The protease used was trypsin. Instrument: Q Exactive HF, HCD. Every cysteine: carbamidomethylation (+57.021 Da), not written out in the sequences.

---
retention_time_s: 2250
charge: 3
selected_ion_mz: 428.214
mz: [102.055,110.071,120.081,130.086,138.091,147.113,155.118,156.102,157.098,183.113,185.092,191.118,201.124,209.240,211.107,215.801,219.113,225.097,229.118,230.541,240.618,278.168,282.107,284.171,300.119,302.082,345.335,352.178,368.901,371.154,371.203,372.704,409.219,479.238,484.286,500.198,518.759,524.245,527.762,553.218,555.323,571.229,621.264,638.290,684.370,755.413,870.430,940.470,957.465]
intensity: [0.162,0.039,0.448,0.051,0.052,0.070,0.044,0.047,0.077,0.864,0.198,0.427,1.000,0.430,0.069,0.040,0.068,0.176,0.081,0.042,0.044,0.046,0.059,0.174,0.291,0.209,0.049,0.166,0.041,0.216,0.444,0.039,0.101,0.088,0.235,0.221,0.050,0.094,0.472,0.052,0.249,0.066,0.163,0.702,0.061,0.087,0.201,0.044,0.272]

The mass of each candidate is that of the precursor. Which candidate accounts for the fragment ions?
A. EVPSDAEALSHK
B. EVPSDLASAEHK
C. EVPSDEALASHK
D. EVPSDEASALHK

Candidate A, EVPSDAEALSHK. Matches among the b and y ions: 13 for A, 8 for B, 11 for C and 10 for D.

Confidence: confident
Explained peaks: 201.12 (a2); 527.76 (y10++); 371.20 (y3); 300.12 (int(PSD)); 957.47 (y9); 555.32 (y5); 484.29 (y4); 500.20 (int(PSDAE)); 371.15 (int(PSDA)); 870.43 (y8); 185.09 (int(PS)); 225.10 (int(SH)); 284.17 (y2); 352.18 (y10+++); 102.06 (a1); 409.22 (int(ALSH)); 479.24 (y9++); 755.41 (y7); 229.12 (b2); 157.10 (int(PS-CO)); 147.11 (y1); 211.11 (b2-H2O); 684.37 (y6); 282.11 (int(PSD-H2O)); 130.09 (y1-NH3); 518.76 (y10-H2O++); 278.17 (y5++); 110.07 (immonium H)